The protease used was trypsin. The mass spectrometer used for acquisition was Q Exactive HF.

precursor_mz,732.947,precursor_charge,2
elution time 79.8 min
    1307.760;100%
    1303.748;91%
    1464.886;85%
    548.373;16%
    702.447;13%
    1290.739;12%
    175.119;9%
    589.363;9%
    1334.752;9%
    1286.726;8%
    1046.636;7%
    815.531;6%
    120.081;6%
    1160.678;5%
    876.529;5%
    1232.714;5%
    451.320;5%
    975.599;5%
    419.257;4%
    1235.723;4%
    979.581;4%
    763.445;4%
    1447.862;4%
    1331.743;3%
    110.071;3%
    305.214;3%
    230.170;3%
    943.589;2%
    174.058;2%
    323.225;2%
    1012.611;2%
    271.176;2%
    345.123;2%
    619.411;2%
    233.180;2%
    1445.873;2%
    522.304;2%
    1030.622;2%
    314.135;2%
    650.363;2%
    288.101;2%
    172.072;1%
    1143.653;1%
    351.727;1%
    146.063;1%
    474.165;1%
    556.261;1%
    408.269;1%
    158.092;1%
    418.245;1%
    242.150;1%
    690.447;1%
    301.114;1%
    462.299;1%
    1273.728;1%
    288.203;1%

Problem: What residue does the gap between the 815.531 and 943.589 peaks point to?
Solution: Observed 128.058, residue mass 128.059, matched to glutamine (Q).

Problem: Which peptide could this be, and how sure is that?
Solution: [+304.2071]-NAVIIQSFIR
Confidence in the match: 99%

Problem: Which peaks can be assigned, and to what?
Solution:
y1 175.119
y2 288.203
y4 522.304
y5 650.363
y6 763.445
y7 876.529
y8 975.599
y9 1046.636
b1 419.257
b3 589.363
b4 702.447
b5 815.531
b6 943.589
b7 1030.622
y1-NH3 158.092
y2-NH3 271.176
y3-NH3 418.245
b7-H2O 1012.611
a2 462.299
precursor 1464.886
immonium F 120.081
cleaved tag 305.214

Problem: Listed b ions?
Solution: b1, b3, b4, b5, b6 and b7.

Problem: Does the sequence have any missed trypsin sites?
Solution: No, none.